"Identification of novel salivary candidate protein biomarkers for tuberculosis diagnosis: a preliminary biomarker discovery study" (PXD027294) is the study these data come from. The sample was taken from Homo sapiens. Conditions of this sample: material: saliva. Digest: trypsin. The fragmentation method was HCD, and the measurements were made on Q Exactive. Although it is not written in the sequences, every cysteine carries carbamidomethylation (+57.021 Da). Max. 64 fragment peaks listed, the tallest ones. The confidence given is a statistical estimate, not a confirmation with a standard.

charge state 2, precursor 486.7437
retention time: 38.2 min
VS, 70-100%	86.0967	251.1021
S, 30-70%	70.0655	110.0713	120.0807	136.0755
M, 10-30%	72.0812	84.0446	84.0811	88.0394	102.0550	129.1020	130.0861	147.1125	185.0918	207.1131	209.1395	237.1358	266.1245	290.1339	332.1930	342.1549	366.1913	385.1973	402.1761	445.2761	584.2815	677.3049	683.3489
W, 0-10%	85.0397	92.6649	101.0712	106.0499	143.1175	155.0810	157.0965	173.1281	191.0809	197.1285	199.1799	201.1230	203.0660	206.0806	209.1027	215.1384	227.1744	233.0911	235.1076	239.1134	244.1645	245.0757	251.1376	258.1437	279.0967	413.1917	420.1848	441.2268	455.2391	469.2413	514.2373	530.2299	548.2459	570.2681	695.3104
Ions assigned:
m/z 106.05: y1
m/z 290.13: y3
m/z 342.15: b3
m/z 455.24: b4
m/z 584.28: b5
m/z 683.35: b6
m/z 88.04: y1-H2O
m/z 70.07: immonium P
m/z 72.08: immonium V
m/z 84.04: immonium E-H2O
m/z 86.10: immonium L/I
m/z 102.06: immonium E
m/z 110.07: immonium H
m/z 120.08: immonium F
Top candidate: FGHLEVPSS
Confidence: uncertain, 55%
Also possible: something else - uncertain, 45%
Observed mass: 971.473 Da